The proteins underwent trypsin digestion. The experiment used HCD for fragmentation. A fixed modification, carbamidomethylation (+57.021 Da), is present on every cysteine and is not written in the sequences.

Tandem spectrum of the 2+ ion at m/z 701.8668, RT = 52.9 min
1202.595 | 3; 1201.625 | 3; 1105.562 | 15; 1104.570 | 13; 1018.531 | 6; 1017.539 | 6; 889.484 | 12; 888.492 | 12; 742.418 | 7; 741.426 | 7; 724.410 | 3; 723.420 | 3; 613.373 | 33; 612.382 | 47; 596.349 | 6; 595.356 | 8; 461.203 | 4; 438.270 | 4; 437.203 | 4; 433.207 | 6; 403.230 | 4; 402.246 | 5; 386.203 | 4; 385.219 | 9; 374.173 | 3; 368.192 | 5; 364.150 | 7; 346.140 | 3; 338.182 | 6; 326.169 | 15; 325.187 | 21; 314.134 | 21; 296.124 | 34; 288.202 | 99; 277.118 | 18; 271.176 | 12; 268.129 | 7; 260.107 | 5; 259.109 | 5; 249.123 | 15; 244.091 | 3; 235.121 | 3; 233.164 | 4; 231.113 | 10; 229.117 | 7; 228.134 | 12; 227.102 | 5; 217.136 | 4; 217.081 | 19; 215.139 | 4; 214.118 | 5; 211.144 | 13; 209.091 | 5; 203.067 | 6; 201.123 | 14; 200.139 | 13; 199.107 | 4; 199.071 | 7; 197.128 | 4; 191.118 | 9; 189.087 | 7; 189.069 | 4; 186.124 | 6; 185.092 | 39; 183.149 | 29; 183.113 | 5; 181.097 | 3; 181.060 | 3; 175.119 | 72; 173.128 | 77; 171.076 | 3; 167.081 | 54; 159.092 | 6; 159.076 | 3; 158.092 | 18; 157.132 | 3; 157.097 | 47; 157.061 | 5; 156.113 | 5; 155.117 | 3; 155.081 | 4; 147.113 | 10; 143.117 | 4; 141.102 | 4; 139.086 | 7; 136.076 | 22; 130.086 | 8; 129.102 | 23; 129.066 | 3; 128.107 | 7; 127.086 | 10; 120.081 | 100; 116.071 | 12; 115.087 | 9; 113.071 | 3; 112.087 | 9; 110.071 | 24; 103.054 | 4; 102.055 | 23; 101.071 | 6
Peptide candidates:
1. SLPSEFEPINLR with an M+1 precursor, 70%
2. SLPSEFEPIN(deam)LR, 5%
Observed mass: 1401.719 Da (M+1 peak)
Fragment assignments for the first candidate: imm. E 102.055, imm. R-NH3 112.087, imm. F 120.081, y1-NH3 158.092, a2 173.128, y1 175.119, b2-H2O 183.113, b2 201.123, y2-NH3 271.176, y2 288.202, int. PSE-H2O 296.124, int. PSE 314.134, int. PIN 325.187, int. SEF-H2O 346.140, int. SEF 364.150, int. FEP 374.173, y3-NH3 385.219, y3 402.246, int. PINL 438.270, int. PSEF 461.203, y5-NH3 595.356, y5 612.382, y6-H2O 723.420, y6 741.426, y7 888.492, y8 1017.539, y9 1104.570, y10 1201.625